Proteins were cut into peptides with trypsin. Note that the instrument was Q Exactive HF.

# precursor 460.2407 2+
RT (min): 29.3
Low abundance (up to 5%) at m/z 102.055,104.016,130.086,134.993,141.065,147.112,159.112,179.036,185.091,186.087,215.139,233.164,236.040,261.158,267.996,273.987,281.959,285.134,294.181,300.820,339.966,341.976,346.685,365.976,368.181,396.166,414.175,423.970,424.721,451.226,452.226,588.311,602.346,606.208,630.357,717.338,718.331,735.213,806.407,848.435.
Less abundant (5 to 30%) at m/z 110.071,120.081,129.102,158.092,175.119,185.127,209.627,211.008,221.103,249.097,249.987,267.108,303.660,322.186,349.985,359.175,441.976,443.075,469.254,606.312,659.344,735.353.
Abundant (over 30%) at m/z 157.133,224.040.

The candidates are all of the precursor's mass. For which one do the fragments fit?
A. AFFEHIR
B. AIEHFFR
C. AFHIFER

B = AIEHFFR.

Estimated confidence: almost certain, 99%
Fragment assignments: 157.133 a2, 735.353 y5, 606.312 y4, 469.254 y3, 303.660 y4++, 175.119 y1, 110.071 imm. H, 185.127 b2, 359.175 y5-H2O++, 249.097 int. EH-H2O, 120.081 imm. F, 322.186 y2, 267.108 int. EH, 158.092 y1-NH3, 285.134 int. HF, 717.338 y5-H2O, 102.055 imm. E, 414.175 int. EHF, 718.331 y5-NH3, 368.181 y5++, 424.721 y6++, 452.226 y3-NH3, 396.166 int. EHF-H2O, 848.435 y6, 451.226 b4